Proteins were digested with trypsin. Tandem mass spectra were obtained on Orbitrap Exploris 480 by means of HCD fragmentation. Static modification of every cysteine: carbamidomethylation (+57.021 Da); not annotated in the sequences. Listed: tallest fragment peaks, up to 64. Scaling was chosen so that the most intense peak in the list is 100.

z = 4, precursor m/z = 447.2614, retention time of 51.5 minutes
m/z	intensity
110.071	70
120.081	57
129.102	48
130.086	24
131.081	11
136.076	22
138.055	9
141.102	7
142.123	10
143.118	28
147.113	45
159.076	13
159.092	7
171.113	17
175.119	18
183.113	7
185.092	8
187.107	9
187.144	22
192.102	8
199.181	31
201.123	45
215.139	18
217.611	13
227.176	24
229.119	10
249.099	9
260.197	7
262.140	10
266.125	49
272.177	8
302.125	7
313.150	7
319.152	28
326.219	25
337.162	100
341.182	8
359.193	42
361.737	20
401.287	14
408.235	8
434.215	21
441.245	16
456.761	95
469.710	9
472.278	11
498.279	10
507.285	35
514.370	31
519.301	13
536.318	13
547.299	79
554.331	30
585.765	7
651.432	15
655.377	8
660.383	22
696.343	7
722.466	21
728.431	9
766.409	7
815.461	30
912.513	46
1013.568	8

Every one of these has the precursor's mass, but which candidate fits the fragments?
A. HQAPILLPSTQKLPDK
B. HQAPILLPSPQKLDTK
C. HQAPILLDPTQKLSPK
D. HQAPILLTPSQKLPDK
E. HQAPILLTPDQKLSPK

(D)
Compare the matched b and y ions: 13 for A, 9 for B, 10 for C, 17 for D and 14 for E.

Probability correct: 0.99
Assigned peaks: 110.071 imm H, 129.102 y1-H2O, 130.086 y1-NH3, 147.113 y1, 185.092 internal-PS, 187.144 internal-LT-CO, 199.181 internal-IL-CO, 215.139 internal-LT, 217.611 b4++, 227.176 internal-IL, 249.099 b2-NH3, 262.140 y2, 266.125 b2, 313.150 internal-PSQ, 319.152 b3-H2O, 337.162 b3, 341.182 y3-H2O, 359.193 y3, 408.235 y7++, 434.215 b4, 441.245 internal-PSQK, 456.761 y8++, 472.278 y4, 498.279 y9-H2O++, 507.285 y9++, 519.301 a5, 547.299 b5, 554.331 internal-PSQKL, 660.383 b6, 728.431 y6, 815.461 y7, 912.513 y8, 1013.568 y9